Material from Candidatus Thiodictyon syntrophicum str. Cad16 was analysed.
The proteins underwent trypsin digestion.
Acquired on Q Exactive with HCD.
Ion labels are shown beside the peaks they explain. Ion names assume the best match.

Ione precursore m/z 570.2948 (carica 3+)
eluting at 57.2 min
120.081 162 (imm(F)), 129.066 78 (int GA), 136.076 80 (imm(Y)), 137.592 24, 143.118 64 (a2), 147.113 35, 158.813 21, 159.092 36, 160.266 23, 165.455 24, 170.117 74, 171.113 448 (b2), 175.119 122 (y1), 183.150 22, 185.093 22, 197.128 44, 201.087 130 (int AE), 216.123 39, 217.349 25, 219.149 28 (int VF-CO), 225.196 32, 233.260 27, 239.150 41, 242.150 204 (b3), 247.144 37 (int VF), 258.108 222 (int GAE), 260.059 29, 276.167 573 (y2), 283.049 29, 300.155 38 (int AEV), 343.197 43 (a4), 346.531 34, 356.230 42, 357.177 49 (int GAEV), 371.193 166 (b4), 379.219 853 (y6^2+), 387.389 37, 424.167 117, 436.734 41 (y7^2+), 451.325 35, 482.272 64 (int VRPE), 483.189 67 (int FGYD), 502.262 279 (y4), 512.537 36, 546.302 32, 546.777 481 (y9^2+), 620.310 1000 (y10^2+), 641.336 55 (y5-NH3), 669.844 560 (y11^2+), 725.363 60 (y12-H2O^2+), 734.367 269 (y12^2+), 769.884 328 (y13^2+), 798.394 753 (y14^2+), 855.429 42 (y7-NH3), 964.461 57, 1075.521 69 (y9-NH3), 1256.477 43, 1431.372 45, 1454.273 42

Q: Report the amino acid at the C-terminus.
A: R, arginine.

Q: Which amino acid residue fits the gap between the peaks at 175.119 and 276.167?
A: gap=101.048; residue=threonine (T); residue mass=101.048

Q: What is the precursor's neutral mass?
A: Take the m/z, subtract 1.00728, multiply what remains by 3, and you get 1707.863 Da.

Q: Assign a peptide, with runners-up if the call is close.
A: LGAEVFGYDVRPETR 0.99